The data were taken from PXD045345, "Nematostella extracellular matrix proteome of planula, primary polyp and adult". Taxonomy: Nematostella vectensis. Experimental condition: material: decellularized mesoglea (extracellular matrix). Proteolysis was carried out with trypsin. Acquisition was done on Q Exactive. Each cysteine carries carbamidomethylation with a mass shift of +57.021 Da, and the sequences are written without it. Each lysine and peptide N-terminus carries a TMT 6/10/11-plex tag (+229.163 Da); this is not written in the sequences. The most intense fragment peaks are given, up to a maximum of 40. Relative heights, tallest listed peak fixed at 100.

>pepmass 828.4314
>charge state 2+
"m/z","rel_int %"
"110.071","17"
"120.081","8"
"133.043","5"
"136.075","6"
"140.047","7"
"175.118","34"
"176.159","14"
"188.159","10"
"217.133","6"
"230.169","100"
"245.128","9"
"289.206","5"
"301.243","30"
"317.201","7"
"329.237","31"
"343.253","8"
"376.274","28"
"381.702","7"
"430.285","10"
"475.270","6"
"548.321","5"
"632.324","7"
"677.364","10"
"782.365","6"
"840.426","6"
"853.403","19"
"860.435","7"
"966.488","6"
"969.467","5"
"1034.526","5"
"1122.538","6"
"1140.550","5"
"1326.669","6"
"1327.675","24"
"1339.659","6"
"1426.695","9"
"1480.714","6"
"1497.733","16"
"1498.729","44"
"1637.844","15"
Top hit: SGTFCAISSVLER
Conf.: 50%
Could also be: SGTFCAISSVIER 50%
Measured neutral mass: 1654.848 Da
Labelled peaks for the leading candidate: y1 = 175.12; y9 = 1034.53; y12 = 1339.66; b1 = 317.20; b3 = 475.27; b5 = 782.37; b6 = 853.40; b7 = 966.49; b9 = 1140.55; b9-H2O = 1122.54; a1 = 289.21; Imm-F = 120.08; Imm-C(cam) = 133.04; cleaved tag = 230.17